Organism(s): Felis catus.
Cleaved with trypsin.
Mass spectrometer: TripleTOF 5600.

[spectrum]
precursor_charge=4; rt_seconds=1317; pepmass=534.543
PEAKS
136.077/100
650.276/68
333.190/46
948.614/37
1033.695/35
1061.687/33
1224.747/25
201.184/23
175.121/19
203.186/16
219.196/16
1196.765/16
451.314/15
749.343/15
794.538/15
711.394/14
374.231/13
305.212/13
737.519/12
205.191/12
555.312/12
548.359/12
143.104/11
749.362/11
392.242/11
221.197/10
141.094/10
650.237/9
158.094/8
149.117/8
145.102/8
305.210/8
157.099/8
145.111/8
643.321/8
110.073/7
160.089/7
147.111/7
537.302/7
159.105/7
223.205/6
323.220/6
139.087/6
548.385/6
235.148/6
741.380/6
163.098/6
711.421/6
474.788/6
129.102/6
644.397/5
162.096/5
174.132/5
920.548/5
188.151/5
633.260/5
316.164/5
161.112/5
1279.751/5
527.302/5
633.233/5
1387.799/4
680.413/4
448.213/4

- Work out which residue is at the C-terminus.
  It is arginine (R).

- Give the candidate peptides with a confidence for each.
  {"(itraq8)-K(itraq8)GPGLYYVNSDGTR": "highly likely"}

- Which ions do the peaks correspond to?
  136.077 Y immonium
158.094 y1-NH3
175.121 y1
305.212 cleaved tag
316.164 y3-NH3
333.190 y3
448.213 y4
737.519 b1
794.538 b2
948.614 b4
1033.695 a5
1061.687 b5
1196.765 a6
1224.747 b6
1387.799 b7

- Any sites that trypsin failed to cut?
  Missed cleavages: 1; C-terminal to K1.